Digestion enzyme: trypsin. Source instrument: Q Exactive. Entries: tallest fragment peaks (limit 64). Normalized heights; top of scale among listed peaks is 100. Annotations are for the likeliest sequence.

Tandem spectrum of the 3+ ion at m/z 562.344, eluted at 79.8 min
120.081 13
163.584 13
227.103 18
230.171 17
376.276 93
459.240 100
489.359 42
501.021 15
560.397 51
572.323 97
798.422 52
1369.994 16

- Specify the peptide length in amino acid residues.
  Residues: 11.

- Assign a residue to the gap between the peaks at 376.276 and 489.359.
  The distance between the peaks is 113.083, which fits the residue mass of leucine or isoleucine (L/I), 113.084.

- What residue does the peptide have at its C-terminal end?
  Lysine (K).

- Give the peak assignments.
  y1	376.28
y2	489.36
y3	560.40
b2	459.24
b3	572.32
b5	798.42
internal-PE	227.10
cleaved tag	230.17

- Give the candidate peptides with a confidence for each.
  (tmt)-NDIPEITLALK(tmt)
Confidence in the match: very strong
Not ruled out: none